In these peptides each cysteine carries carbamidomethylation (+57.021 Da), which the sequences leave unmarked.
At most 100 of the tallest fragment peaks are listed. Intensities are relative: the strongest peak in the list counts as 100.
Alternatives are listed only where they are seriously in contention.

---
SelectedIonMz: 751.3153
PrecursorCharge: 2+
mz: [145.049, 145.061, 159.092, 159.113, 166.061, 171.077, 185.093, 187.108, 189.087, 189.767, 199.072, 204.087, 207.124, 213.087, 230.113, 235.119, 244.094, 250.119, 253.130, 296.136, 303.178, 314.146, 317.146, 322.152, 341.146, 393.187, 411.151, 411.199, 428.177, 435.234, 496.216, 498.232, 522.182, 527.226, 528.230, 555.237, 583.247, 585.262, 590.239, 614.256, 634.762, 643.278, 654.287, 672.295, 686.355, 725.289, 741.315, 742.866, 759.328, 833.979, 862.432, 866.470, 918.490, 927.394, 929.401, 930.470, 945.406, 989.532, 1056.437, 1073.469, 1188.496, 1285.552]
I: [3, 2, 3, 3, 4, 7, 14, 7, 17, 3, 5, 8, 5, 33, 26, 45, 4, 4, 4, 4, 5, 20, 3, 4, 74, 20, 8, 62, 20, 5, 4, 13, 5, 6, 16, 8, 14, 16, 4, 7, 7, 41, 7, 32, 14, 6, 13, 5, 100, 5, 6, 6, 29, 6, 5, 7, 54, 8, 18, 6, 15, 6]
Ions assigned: {"y3+": 314.146, "y4+": 411.199, "y5+": 498.232, "y6+": 585.262, "y7+": 672.295, "y8+": 759.328, "y9+": 945.406, "y10+": 1073.469, "y12+": 1285.552, "y12++": 643.278, "y3-H2O+": 296.136, "y4-H2O+": 393.187, "y7-H2O+": 654.287, "y8-H2O+": 741.315, "y9-H2O+": 927.394, "y10-NH3+": 1056.437, "y10-H2O++": 528.230, "y12-NH3++": 634.762, "b2-H2O+": 199.072, "b4-H2O+": 411.151, "b6-H2O+": 725.289, "a2+": 189.087, "int SP": 185.093, "int PH-CO": 207.124, "int PD": 213.087, "int PH": 235.119, "int DQ": 244.094, "int SPH": 322.152, "int PDQ": 341.146, "int SPDQ": 428.177, "int PDQW": 527.226, "int PDQWS": 614.256, "imm. W": 159.092}
Peptide candidates:
1. ESPDQWSSSSPHSA	very strong
PTMs: none; Theoretical neutral mass: 1500.6117 Da; Explained intensity: 76%; Bond coverage: 9 of 13; Source protein: Neurogenic locus notch homolog protein 2 (Notch2, O35516); Location: 2422-2435

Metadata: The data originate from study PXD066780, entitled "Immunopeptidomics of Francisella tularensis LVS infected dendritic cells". A protease was not used on the sample before the peptides were measured. The measurements were made on Q Exactive.